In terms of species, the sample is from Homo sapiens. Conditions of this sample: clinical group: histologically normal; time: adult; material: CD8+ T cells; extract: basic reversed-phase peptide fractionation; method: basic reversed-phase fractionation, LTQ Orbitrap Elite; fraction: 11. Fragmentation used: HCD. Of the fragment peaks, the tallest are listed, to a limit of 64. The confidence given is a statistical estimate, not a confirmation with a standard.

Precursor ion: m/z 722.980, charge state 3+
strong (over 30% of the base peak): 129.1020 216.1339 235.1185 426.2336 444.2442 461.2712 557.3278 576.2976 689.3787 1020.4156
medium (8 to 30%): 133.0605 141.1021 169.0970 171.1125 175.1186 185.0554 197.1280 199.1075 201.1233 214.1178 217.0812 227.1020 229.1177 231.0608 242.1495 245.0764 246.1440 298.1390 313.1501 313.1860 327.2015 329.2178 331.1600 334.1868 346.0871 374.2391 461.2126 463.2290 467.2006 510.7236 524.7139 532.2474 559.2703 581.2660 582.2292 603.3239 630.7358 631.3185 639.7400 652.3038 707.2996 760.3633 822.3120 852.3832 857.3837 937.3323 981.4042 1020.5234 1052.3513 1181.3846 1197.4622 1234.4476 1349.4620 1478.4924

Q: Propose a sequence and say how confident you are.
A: APEPHVEEDDDDELDSKLN
How sure: 99%

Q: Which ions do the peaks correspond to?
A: 133.0605 [y1] | 246.1440 [y2] | 374.2391 [y3] | 461.2712 [y4] | 576.2976 [y5] | 689.3787 [y6] | 169.0970 [b2] | 298.1390 [b3] | 532.2474 [b5] | 631.3185 [b6] | 760.3633 [b7] | 229.1177 [y2-NH3] | 444.2442 [y4-NH3] | 559.2703 [y5-NH3] | 141.1021 [a2] | 603.3239 [a6] | 313.1501 [internal DSK-H2O] | 329.2178 [internal SKL] | 331.1600 [internal DSK] | 334.1868 [internal PHV] | 346.0871 [internal DDD] | 461.2126 [internal PEPH] | 463.2290 [internal EPHV] | 707.2996 [internal PHVEED]

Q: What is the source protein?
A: Rho GDP-dissociation inhibitor 2 (ARHGDIB, P52566), residues 5 to 23.

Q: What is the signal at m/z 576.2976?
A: m/z 576.2976: y5, the last 5 residues (DSKLN), charge 1+.

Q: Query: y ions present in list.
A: y1, y2, y3, y4, y5 and y6.